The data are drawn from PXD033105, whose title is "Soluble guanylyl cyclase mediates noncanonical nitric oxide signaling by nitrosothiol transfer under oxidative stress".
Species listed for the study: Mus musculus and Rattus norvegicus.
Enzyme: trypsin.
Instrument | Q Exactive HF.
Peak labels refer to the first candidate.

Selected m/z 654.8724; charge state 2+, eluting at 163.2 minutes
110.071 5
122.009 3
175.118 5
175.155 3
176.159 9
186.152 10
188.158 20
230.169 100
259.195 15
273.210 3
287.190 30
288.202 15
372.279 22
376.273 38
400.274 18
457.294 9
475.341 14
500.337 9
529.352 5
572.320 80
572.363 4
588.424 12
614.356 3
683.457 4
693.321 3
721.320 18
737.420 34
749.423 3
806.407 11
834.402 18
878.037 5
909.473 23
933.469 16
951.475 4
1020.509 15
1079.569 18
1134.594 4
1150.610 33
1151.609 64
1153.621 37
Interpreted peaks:
y1 +K(tmt): 376.273
y2 +V: 475.341
y3 +L: 588.424
y4 +C(mmts): 737.420
y6 +GD: 909.473
b1 +(tmt)-G: 287.190
b2 +L: 400.274
b3 +G: 457.294
b4 +D: 572.320
b5 +C(mmts): 721.320
b6 +L: 834.402
b7 +V: 933.469
a1: 259.195
a2: 372.279
a5: 693.321
a6: 806.407
intact tag: 230.169
Best candidate: (tmt)-GLGDC(mmts)LVK(tmt)
ID confidence: 99%
Mods: a TMT 6/10/11-plex tag on the N-terminus, methylthio (MMTS) blocking on C5 and a TMT 6/10/11-plex tag on K8
Chemical formula: C51[13C]8H103N11[15N]2O15S2
Calculated monoisotopic mass: 1307.7347 Da
Precursor mass error: -3.4 ppm
Share of listed intensity explained: 62%
Bond coverage: 7 of 7
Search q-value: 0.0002
Neutral mass: 1307.730 Da
Stretches of unproven order: none